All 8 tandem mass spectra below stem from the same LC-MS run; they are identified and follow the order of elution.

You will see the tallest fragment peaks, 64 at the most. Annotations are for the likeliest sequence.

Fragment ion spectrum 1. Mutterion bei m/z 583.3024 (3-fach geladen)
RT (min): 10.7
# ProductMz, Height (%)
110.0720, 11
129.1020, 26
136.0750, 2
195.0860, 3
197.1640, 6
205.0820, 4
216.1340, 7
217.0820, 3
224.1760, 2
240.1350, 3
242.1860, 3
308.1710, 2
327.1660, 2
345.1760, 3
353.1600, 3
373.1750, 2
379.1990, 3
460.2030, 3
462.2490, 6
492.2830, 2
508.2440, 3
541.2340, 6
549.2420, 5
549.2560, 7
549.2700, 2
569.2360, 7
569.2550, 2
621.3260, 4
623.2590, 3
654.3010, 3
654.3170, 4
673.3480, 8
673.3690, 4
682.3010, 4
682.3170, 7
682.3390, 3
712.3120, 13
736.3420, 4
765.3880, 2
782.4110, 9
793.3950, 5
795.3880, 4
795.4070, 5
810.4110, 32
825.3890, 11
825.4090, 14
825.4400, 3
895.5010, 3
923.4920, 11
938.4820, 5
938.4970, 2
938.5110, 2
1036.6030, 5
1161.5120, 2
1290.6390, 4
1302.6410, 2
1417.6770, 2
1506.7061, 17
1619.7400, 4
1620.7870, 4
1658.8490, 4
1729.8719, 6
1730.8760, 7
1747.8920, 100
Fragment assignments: 205.0820 is y2 +DA, 549.2560 is y5 +SKE, 712.3120 is y6 +Y, 825.3890 is y7 +L, 938.4820 is y8 +I, 1290.6390 is y12, 1506.7061 is y14 +TD, 242.1860 is b2 +KI, 673.3480 is b7, 810.4110 is b8 +H, 923.4920 is b9 +I, 462.2490 is b9^2, 1658.8490 is b15, 224.1760 is b2-18, 793.3950 is b8-17, 782.4110 is a8, 895.5010 is a9, 1747.8920 is prec, 308.1710 is int. GHI, 327.1660 is int. SKE-18, 345.1760 is int. SKE, 379.1990 is int. YSK, 460.2030 is int. SKED, 492.2830 is int. LYSK, 110.0720 is H immonium, 136.0750 is Y immonium
Peptide matches:
1. KITDSAGHILYSKEDA 99%
PTMs: none

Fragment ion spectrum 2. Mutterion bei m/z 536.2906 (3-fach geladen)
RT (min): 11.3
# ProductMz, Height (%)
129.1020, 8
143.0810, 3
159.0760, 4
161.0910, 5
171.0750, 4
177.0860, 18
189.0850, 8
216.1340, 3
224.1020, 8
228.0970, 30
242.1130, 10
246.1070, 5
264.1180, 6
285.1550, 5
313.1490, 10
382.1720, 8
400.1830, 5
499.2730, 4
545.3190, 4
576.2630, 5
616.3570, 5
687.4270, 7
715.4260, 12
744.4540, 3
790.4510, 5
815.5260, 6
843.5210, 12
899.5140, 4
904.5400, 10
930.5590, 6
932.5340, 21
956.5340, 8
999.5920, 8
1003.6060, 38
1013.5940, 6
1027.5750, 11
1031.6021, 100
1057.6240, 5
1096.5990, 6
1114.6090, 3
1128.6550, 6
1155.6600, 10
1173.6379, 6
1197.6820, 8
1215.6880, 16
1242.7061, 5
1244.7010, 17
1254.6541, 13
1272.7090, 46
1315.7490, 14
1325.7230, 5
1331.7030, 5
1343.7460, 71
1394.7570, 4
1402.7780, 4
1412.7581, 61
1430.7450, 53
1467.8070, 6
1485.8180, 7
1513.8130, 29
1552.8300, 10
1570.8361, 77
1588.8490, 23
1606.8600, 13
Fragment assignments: 177.0860 is y2 +TG, 264.1180 is y3 +S, 576.2630 is y7, 189.0850 is b2 +TS, 790.4510 is b7, 932.5340 is b9 +AA, 1031.6021 is b10 +V, 1128.6550 is b11 +P, 1215.6880 is b12 +S, 1272.7090 is b13 +G, 1343.7460 is b14 +A, 159.0760 is y2-18, 246.1070 is y3-18, 171.0750 is b2-18, 1013.5940 is b10-18, 1197.6820 is b12-18, 1412.7581 is b15-18, 1513.8130 is b16-18, 161.0910 is a2, 904.5400 is a9, 1003.6060 is a10, 1315.7490 is a14, 1606.8600 is prec, 143.0810 is int. AA, 216.1340 is int. SK, 224.1020 is int. PSG-18, 242.1130 is int. PSG, 313.1490 is int. PSGA, 400.1830 is int. PSGAS
Peptide matches:
1. TSKGLFRAAVPSGASTG 99%
PTMs: none

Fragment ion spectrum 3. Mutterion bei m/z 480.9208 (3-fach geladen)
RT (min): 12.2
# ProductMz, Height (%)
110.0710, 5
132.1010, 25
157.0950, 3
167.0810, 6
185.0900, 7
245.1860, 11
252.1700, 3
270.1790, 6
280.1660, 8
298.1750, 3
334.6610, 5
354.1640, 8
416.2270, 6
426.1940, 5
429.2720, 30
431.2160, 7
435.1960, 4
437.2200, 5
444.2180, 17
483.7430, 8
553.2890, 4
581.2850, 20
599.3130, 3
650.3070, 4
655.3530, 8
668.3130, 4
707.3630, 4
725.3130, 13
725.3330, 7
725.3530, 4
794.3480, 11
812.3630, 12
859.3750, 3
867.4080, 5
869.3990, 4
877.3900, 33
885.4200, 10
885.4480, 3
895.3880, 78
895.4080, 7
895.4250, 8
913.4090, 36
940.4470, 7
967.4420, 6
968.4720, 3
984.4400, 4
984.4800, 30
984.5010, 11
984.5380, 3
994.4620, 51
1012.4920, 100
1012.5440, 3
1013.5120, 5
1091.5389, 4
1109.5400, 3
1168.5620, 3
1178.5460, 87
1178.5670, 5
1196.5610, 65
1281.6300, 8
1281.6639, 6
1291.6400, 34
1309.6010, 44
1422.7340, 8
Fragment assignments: 132.1010 is y1 +L, 245.1860 is y2 +I, 429.2720 is y4 +PS, 444.2180 is b4, 581.2850 is b5 +H, 668.3130 is b6 +S, 334.6610 is b6^2, 725.3330 is b7 +G, 812.3630 is b8 +S, 913.4090 is b9 +T, 1012.4920 is b10 +V, 1109.5400 is b11 +P, 1196.5610 is b12 +S, 650.3070 is b6-18, 354.1640 is b7-18^2, 794.3480 is b8-18, 895.4080 is b9-18, 994.4620 is b10-18, 1091.5389 is b11-18, 1178.5460 is b12-18, 1291.6400 is b13-18, 416.2270 is a4, 885.4200 is a9, 984.4800 is a10, 280.1660 is int. TVP-18, 298.1750 is int. TVP, 110.0710 is H immonium
Peptide matches:
1. RGTEHSGSTVPSIL 99%
PTMs: none

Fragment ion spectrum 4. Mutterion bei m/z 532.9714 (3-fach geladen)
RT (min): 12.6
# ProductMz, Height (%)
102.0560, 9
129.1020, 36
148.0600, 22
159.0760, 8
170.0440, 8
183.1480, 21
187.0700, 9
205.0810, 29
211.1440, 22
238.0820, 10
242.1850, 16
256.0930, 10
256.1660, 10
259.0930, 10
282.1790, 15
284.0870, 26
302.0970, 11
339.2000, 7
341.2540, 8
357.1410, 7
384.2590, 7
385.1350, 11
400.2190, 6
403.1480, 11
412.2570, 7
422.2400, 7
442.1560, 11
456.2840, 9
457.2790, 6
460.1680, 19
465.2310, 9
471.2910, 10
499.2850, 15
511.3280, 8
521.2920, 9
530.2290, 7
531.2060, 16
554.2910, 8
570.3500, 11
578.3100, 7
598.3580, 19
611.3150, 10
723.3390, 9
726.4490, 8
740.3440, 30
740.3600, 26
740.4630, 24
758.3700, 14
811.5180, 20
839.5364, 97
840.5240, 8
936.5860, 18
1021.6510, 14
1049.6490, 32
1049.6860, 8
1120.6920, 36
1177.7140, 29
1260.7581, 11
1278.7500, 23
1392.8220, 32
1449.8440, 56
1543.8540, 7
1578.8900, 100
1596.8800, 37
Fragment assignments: 148.0600 is y1 +E, 205.0810 is y2 +G, 758.3700 is y8, 242.1850 is b2 +IK, 341.2540 is b3 +V, 456.2840 is b4 +D, 740.4630 is b7 +KGV, 839.5364 is b8 +V, 936.5860 is b9 +P, 1049.6860 is b10 +L, 1120.6920 is b11 +A, 1177.7140 is b12 +G, 1392.8220 is b14 +TN, 1449.8440 is b15 +G, 187.0700 is y2-18, 302.0970 is y3-17, 403.1480 is y4-17, 460.1680 is y5-17, 530.2290 is y6-18, 531.2060 is y6-17, 740.3600 is y8-18, 1260.7581 is b13-18, 159.0760 is int. GT, 183.1480 is int. PL-28, 211.1440 is int. PL, 256.1660 is int. GVV, 282.1790 is int. PLA, 339.2000 is int. PLAG, 384.2590 is int. KGVV, 400.2190 is int. VDKG, 471.2910 is int. KVDK, 554.2910 is int. PLAGTN, 102.0560 is E immonium
Peptide matches:
1. IKVDKGVVPLAGTNGE 98%
PTMs: none

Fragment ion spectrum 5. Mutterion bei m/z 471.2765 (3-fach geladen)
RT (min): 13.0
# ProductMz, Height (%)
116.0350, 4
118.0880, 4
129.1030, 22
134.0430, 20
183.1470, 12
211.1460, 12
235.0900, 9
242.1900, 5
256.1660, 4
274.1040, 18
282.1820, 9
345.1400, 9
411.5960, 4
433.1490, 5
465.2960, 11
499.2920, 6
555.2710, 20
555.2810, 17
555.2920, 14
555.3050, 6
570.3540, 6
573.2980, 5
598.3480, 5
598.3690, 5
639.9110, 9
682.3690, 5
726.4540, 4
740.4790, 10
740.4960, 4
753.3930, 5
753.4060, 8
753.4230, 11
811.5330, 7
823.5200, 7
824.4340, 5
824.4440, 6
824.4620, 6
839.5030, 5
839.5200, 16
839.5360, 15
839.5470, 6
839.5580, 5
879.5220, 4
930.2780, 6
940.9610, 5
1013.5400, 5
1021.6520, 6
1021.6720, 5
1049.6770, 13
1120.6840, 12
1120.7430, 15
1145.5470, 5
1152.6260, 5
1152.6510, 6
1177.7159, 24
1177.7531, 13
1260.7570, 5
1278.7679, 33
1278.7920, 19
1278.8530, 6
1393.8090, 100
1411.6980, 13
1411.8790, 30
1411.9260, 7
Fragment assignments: 134.0430 is y1 +D, 235.0900 is y2 +T, 573.2980 is y6, 242.1900 is b2 +IK, 740.4790 is b7, 839.5360 is b8 +V, 1049.6770 is b10 +PL, 1177.7159 is b12 +AG, 1278.7679 is b13 +T, 116.0350 is y1-18, 274.1040 is y3-18, 345.1400 is y4-18, 555.2810 is y6-18, 753.4060 is y8-18, 1152.6260 is y12-18, 1260.7570 is b13-18, 1021.6720 is a10, 256.1660 is int. GVV, 282.1820 is int. PLA
Peptide matches:
1. IKVDKGVVPLAGTD 90%
PTMs: none

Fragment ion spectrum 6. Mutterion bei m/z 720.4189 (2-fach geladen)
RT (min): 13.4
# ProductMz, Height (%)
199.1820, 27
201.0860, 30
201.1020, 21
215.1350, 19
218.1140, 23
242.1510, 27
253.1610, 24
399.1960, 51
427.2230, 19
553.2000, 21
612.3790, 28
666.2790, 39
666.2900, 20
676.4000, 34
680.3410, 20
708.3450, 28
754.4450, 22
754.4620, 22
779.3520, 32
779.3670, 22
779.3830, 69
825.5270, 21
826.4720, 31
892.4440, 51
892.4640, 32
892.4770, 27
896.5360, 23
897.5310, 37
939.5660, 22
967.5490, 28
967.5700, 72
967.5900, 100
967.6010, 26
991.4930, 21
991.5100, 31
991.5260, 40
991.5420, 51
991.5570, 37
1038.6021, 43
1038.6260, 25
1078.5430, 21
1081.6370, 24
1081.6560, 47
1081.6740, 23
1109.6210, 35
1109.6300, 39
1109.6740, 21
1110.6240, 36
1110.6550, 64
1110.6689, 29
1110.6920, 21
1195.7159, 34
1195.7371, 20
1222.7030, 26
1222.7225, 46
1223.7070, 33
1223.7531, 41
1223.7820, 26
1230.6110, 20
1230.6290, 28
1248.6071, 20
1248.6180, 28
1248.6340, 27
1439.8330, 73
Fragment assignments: 218.1140 is y2 +QA, 612.3790 is b5, 754.4620 is b7 +AA, 896.5360 is b9 +AA, 967.5700 is b10 +A, 1038.6021 is b11 +A, 1109.6300 is b12 +A, 1222.7225 is b13 +L, 201.0860 is y2-17, 253.1610 is b2-17, 1439.8330 is prec, 1110.6240 is b12+i
Peptide matches:
1. LRVDKAAAAAAALQA 99%
PTMs: none

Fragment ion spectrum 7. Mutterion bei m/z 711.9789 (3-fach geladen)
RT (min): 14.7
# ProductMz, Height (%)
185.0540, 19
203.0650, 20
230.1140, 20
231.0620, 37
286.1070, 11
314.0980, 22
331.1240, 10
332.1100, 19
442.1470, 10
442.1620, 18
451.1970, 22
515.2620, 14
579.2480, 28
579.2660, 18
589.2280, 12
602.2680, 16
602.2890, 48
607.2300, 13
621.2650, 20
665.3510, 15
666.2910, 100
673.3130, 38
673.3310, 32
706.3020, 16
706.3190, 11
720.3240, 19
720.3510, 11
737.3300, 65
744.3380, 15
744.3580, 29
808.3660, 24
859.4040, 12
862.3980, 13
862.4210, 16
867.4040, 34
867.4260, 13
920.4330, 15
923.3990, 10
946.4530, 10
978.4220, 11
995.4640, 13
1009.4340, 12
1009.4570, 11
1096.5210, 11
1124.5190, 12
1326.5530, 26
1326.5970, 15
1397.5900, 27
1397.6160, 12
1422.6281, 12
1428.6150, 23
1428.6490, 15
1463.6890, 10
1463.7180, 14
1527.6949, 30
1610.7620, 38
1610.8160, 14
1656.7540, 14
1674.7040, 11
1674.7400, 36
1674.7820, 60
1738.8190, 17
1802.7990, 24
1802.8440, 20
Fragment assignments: 451.1970 is y3 +RM[Oxidation]E, 579.2480 is y4 +Q, 666.2910 is y5 +S, 737.3300 is y6 +A, 808.3660 is y7 +A, 923.3990 is y8 +D, 1428.6150 is y12, 1527.6949 is y13 +V, 1674.7400 is y14 +F, 1802.7990 is y15 +Q, 231.0620 is b2 +DD, 332.1100 is b3 +T, 607.2300 is b5 +QF, 706.3020 is b6 +V, 862.3980 is b7 +R, 1009.4570 is b8 +F, 1124.5190 is b9 +D, 1326.5530 is b11 +SD, 1397.5900 is b12 +A, 920.4330 is b16^2, 602.2890 is y5-64, 744.3580 is y7-64, 1463.6890 is y13-64, 1610.7620 is y14-64, 1656.7540 is y14-18, 1738.8190 is y15-64, 314.0980 is b3-18, 442.1620 is b4-18, 589.2280 is b5-18, 203.0650 is a2, 230.1140 is int. TQ
Peptide matches:
1. DDTQFVRFDSDAASQRM[Oxidation]E 99%
PTMs: oxidation on M17

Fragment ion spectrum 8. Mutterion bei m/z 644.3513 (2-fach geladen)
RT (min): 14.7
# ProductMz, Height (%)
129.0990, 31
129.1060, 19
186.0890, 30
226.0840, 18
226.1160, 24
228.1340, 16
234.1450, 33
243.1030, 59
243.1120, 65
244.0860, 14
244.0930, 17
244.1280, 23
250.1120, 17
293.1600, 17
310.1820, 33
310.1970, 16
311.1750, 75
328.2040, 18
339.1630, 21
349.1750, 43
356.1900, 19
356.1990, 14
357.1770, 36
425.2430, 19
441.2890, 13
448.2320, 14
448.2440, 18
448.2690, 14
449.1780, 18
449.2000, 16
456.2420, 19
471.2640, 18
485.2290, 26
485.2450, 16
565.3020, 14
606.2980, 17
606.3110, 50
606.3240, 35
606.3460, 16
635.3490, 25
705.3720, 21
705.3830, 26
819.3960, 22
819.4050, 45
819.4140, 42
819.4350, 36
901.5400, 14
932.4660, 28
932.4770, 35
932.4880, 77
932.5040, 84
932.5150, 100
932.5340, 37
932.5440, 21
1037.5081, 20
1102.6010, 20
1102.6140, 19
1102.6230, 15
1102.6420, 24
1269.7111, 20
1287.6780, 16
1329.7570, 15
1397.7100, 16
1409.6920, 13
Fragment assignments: 234.1450 is y2 +KS, 349.1750 is y3 +D, 448.2440 is y4 +V, 606.3110 is y6 +SA, 705.3830 is y7 +V, 819.4140 is y8 +N, 932.5040 is y9 +L, 1102.6140 is y11 +GI, 186.0890 is b2 +AN, 243.1120 is b3 +G, 356.1900 is b4 +I, 226.0840 is b3-17, 339.1630 is b4-17, 565.3020 is b6-18, 1037.5081 is b11-17, 635.3490 is prec-18^2
Peptide matches:
1. ANGILNVSAVDKS 99%
PTMs: none

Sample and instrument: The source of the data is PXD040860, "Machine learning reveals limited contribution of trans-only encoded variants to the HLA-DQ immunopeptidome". Species of origin: Homo sapiens. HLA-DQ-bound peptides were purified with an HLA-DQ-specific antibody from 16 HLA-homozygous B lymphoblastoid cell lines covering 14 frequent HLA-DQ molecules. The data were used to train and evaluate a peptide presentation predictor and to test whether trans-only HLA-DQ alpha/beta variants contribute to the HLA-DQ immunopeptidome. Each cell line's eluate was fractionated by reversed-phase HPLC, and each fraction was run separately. Conditions of this sample: run type: fraction series; strain: IHW09090; material: HLA-homozygous B lymphoblastoid cells; medium: RPMI with 15% fetal bovine serum and sodium pyruvate; extract: HLA-DQ-bound peptides (SPVL3 antibody affinity eluate); fraction: RP-HPLC fraction 19. The peptides were analyzed without enzymatic digestion. Mass spectrometer: TripleTOF 5600.